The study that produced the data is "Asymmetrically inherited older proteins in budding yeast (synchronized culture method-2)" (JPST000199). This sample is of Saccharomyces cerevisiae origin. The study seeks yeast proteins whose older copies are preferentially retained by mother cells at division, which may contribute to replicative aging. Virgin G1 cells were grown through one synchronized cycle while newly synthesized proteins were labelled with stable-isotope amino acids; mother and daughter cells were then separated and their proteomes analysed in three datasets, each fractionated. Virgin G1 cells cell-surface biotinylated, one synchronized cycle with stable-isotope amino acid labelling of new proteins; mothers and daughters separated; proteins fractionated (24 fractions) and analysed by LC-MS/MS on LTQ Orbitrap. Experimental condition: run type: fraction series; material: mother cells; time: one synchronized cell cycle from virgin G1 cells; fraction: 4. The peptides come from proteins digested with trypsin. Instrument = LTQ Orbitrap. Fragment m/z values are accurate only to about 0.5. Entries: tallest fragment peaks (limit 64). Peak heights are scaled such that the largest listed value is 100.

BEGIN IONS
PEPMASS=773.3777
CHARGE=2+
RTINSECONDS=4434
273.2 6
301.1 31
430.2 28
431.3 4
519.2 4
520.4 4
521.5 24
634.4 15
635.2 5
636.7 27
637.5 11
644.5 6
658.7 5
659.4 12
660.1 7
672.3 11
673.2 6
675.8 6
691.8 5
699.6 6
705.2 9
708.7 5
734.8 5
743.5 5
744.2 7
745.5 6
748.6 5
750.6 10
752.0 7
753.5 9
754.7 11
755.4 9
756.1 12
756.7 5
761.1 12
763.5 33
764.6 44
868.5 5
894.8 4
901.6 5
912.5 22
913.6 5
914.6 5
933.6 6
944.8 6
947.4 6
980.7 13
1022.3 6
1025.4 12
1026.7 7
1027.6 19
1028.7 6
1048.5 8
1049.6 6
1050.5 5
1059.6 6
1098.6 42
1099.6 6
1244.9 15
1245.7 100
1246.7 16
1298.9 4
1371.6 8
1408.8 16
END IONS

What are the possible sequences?
HYFADEFDNLIR(+6) (confidence 0.99)

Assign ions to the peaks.
m/z 273.2: a2+
m/z 301.1: b2+
m/z 430.2: b3-H2O+
m/z 431.3: b3-H2O+ M+1
m/z 519.2: b4+
m/z 521.5: y4+
m/z 634.4: b5+
m/z 635.2: b5+ M+1
m/z 636.7: y5+
m/z 637.5: y5+ M+1
m/z 705.2: y11++
m/z 745.5: b6-H2O+
m/z 763.5: b6+
m/z 764.6: prec-H2O++
m/z 912.5: y7+
m/z 913.6: y7+ M+1
m/z 1025.4: b8+
m/z 1027.6: y8+
m/z 1028.7: y8+ M+1
m/z 1098.6: y9+
m/z 1099.6: y9+ M+1
m/z 1245.7: y10+
m/z 1246.7: y10+ M+1
m/z 1408.8: y11+

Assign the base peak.
That's y10+ at m/z 1245.7, in other words the last 10 residues (FADEFDNLIR), charge 1+.